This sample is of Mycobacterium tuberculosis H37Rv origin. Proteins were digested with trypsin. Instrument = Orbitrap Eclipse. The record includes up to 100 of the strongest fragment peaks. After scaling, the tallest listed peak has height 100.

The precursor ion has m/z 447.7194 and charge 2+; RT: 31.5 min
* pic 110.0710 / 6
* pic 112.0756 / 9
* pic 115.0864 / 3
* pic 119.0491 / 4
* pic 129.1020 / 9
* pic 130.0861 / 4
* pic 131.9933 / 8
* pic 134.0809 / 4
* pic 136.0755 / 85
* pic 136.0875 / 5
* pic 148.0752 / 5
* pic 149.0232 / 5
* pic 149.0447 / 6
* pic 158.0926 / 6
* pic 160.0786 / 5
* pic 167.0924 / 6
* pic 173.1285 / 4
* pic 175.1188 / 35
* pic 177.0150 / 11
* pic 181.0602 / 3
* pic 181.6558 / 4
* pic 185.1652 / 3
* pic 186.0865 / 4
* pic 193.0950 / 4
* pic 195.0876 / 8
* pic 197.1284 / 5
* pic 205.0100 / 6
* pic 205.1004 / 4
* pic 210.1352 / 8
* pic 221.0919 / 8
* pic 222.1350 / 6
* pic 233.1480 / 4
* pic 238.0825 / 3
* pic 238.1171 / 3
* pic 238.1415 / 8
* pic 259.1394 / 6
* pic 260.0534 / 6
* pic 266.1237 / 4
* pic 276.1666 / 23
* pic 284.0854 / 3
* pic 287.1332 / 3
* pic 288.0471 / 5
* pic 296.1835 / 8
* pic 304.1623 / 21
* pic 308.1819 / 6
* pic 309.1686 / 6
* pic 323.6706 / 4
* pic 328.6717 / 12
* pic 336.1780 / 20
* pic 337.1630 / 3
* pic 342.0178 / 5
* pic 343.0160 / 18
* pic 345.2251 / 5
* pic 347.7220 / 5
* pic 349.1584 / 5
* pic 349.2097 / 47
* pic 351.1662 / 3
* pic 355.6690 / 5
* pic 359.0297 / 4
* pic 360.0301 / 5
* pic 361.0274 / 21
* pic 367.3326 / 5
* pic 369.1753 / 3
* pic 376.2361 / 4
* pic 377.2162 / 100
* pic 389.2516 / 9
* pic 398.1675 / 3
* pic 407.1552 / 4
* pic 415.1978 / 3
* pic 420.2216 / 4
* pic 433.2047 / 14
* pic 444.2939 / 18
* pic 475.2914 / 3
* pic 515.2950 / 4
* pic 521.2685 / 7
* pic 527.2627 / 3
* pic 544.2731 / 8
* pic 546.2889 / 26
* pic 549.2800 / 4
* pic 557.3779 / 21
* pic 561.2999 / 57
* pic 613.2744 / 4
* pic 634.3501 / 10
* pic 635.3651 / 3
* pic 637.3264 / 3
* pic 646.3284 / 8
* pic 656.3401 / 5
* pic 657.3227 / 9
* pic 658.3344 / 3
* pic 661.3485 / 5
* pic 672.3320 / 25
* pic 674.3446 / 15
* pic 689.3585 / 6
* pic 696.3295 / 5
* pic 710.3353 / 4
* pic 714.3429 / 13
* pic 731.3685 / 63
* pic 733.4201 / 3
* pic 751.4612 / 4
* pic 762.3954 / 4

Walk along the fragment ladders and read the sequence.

The precursor sits at m/z 447.7194 with charge 2+, so the neutral mass is 893.424 Da.

y ladder, starting at 19.018 for water plus a proton, read from the C-terminus:
y1 175.1188: +156.1010 = R
y2 304.1623: +129.0435 = E
y3 433.2047: +129.0424 = E
y4 546.2889: +113.0842 = L/I
y5 674.3446: +128.0557 = Q
y6 731.3685: +57.0239 = G
From the last y ion up to MH+: 163.06 = Y

The matched sequence, YGQLEER, has a theoretical mass of 893.424 Da. The ladders do not distinguish L from I.

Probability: 99%
Explained peaks: 136.08 -> imm Y, 158.09 -> y1-NH3, 175.12 -> y1, 193.10 -> a2, 221.09 -> b2, 287.13 -> y2-NH3, 304.16 -> y2, 328.67 -> y5-H2O^2, 415.20 -> y3-H2O, 433.20 -> y3, 546.29 -> y4, 656.34 -> y5-H2O, 657.32 -> y5-NH3, 674.34 -> y5, 714.34 -> y6-NH3, 731.37 -> y6